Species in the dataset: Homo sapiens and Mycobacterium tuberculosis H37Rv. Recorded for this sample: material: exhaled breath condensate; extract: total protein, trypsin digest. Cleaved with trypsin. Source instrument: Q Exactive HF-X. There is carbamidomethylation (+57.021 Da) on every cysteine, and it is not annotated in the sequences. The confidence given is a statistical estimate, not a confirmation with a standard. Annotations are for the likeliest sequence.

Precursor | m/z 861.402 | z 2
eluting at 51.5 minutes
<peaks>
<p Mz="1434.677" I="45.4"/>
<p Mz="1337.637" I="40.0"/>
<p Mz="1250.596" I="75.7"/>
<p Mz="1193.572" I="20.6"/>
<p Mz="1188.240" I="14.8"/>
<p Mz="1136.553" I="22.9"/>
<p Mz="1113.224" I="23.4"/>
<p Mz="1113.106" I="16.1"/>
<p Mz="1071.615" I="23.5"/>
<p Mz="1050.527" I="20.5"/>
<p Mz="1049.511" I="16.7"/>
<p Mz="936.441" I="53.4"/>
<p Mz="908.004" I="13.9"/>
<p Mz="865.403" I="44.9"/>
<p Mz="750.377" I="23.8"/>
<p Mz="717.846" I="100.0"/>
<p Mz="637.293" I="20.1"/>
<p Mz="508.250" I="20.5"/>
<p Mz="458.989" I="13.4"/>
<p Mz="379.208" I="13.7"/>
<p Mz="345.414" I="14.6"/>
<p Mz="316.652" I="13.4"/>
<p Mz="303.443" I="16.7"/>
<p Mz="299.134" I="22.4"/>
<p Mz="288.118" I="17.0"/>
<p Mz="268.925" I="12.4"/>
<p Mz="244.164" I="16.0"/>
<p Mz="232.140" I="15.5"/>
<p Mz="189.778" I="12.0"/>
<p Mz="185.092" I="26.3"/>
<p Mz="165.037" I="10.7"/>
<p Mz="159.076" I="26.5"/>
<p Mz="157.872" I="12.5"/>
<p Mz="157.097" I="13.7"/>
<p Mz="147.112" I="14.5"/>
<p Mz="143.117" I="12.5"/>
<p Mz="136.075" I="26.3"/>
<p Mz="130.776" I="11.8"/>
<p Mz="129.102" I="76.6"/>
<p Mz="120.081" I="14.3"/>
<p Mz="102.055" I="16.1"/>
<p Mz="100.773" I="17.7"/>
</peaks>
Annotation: 232.14 is y2 +GR, 379.21 is y3 +F, 508.25 is y4 +E, 637.29 is y5 +E, 750.38 is y6 +L, 865.40 is y7 +D, 936.44 is y8 +A, 1136.55 is y10 +SL, 1193.57 is y11 +G, 1250.60 is y12 +G, 1337.64 is y13 +S, 1434.68 is y14 +P, 717.85 is y14++, 159.08 is b2 +TG, 288.12 is b3 +E, 157.10 is internal PS-CO, 185.09 is internal PS, 299.13 is internal PSGG, 102.06 is imm E, 120.08 is imm F
Best match: TGEPSGGSLADLEEFGR, probability 0.99
Mods: none
Chemical formula: C72H112N20O29
Calculated monoisotopic mass: 1720.7904 Da
Share of listed intensity explained: 61%
Bonds covered: 13 of 16
Protein: Uncharacterized protein Rv2067c (Rv2067c, P9WLL9)
Order taken from the database: T1-G2, S8-L9, G16-R17